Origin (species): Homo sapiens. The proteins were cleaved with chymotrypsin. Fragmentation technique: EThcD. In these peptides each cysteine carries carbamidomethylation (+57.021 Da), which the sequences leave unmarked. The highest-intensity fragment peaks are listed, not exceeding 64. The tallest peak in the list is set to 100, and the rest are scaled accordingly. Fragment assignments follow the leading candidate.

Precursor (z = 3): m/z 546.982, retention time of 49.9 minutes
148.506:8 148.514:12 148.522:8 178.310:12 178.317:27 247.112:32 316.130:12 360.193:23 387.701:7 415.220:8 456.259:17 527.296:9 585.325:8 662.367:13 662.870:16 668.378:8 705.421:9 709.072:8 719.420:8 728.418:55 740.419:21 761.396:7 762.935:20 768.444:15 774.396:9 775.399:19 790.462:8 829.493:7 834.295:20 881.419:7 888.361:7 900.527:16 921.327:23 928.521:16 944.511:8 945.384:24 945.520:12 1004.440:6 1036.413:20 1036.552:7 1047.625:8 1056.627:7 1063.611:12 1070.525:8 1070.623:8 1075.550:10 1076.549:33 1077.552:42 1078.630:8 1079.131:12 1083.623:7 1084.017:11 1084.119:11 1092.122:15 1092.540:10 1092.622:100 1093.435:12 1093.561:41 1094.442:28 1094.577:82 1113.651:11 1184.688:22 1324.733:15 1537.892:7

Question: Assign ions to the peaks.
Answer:
456.259  z4
527.296  z5 +A
740.419  z7 +RG
662.367  z13^2
768.444  z15^2 +LV
415.220  b4
829.493  c8
900.527  c9 +A
1056.627  c10 +R
1113.651  c11 +G
1184.688  c12 +A
705.421  c14^2 +KP
762.935  c15^2 +D
585.325  z6+H
1324.733  z13+H
662.870  z13^2 13C

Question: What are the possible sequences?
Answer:
  SLVDRVAAARGAKPDL - 99%

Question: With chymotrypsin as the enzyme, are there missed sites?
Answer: Cleavage was missed after L2, for a total of 1.